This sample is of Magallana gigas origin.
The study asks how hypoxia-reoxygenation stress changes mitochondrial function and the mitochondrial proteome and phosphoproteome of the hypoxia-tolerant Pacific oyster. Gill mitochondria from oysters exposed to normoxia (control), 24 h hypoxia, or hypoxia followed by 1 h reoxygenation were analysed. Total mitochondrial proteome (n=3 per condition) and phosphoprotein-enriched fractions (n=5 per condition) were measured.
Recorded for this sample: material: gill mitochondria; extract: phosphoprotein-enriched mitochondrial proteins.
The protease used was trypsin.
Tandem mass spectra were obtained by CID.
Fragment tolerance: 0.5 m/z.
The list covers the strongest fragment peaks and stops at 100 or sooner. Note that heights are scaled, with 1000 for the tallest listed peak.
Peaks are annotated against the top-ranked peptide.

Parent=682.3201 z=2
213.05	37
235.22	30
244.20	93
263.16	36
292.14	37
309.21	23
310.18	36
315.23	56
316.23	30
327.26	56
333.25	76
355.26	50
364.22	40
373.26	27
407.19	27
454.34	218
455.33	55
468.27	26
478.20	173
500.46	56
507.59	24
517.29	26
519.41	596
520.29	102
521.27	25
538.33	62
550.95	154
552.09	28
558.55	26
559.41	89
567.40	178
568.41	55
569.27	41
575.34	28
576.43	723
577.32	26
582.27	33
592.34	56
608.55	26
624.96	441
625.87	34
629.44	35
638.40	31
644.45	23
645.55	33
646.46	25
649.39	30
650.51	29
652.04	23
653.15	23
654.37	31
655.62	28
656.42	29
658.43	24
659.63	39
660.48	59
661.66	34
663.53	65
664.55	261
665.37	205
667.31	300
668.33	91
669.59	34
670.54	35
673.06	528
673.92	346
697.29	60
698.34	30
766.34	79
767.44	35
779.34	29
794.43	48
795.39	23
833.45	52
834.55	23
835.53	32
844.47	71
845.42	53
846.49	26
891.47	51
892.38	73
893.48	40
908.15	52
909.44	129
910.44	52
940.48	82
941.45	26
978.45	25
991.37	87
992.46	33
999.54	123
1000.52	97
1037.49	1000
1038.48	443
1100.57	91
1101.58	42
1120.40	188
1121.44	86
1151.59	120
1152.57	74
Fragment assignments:
244.20 y2 +PK
373.26 y3 +E
520.29 y4 +F
667.31 y5 +F
766.34 y6 +V
940.48 y7 +C(pam)
1037.49 y8 +P
519.41 y8++
1151.59 y9 +N
576.43 y9++
624.96 y10++ +P
213.05 b2 +DP
327.26 b3 +N
697.29 b6 +PC(pam)V
844.47 b7 +F
991.37 b8 +F
1120.40 b9 +E
649.39 y5-H2O
567.40 y9-H2O++
310.18 b3-NH3
407.19 b4-NH3
673.06 prec-H2O++
521.27 y4 M+1
668.33 y5 M+1
698.34 b6 M+1
767.44 y6 M+1
941.45 y7 M+1
992.46 b8 M+1
1038.48 y8 M+1
1121.44 b9 M+1
1152.57 y9 M+1
Candidate: DPNPC(pam)VFFEPK, 90%
Modifications: propionamide on C5
Chemical formula: C63H90N14O18S
Calculated mass: 1362.6278 Da
Mass error: -1.6 ppm
Intensity explained: 58%
Cleavages seen: 9 of 10
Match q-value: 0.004
Order taken from the database: P10-K11